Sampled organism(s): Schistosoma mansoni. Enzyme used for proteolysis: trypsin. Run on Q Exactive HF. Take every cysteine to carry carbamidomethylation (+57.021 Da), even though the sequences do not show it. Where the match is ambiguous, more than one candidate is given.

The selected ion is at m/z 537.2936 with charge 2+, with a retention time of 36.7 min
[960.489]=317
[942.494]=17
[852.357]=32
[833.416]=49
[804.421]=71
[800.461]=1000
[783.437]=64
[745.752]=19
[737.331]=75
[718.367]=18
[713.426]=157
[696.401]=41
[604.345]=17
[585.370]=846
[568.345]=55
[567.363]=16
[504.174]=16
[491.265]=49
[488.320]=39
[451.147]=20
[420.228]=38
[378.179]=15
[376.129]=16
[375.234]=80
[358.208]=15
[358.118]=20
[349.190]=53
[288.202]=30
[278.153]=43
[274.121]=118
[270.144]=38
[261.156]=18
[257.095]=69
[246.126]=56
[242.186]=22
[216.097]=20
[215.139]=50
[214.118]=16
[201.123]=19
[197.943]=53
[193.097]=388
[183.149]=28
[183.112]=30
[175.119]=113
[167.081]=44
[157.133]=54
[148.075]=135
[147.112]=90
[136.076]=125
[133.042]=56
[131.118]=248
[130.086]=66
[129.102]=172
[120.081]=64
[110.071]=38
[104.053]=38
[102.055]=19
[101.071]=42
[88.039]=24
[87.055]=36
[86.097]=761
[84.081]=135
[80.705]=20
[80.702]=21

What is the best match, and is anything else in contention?
1) ICSQPISIR - 0.99

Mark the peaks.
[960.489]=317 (y8)
[942.494]=17 (?)
[852.357]=32 (?)
[833.416]=49 (?)
[804.421]=71 (?)
[800.461]=1000 (y7)
[783.437]=64 (y7-NH3)
[745.752]=19 (?)
[737.331]=75 (?)
[718.367]=18 (?)
[713.426]=157 (y6)
[696.401]=41 (y6-NH3)
[604.345]=17 (?)
[585.370]=846 (y5)
[568.345]=55 (y5-NH3)
[567.363]=16 (y5-H2O)
[504.174]=16 (?)
[491.265]=49 (?)
[488.320]=39 (y4)
[451.147]=20 (?)
[420.228]=38 (?)
[378.179]=15 (?)
[376.129]=16 (int. CSQ)
[375.234]=80 (y3)
[358.208]=15 (y3-NH3)
[358.118]=20 (int. CSQ-H2O)
[349.190]=53 (?)
[288.202]=30 (y2)
[278.153]=43 (?)
[274.121]=118 (b2)
[270.144]=38 (?)
[261.156]=18 (?)
[257.095]=69 (?)
[246.126]=56 (a2)
[242.186]=22 (?)
[216.097]=20 (int. SQ)
[215.139]=50 (?)
[214.118]=16 (?)
[201.123]=19 (int. IS)
[197.943]=53 (?)
[193.097]=388 (?)
[183.149]=28 (?)
[183.112]=30 (int. IS-H2O)
[175.119]=113 (y1)
[167.081]=44 (?)
[157.133]=54 (?)
[148.075]=135 (?)
[147.112]=90 (?)
[136.076]=125 (?)
[133.042]=56 (immonium C(cam))
[131.118]=248 (?)
[130.086]=66 (?)
[129.102]=172 (?)
[120.081]=64 (?)
[110.071]=38 (?)
[104.053]=38 (?)
[102.055]=19 (?)
[101.071]=42 (immonium Q)
[88.039]=24 (?)
[87.055]=36 (?)
[86.097]=761 (immonium L/I)
[84.081]=135 (?)
[80.705]=20 (?)
[80.702]=21 (?)

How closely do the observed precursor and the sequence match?
The m/z should be 537.2922 in theory, so the error is +2.5 ppm.

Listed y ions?
y1, y2, y3, y4, y5, y6, y7 and y8.

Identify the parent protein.
AP-1 complex subunit gamma (A0A3Q0KJ72), residues 571 to 579; it is shared, with other genes numbering 1.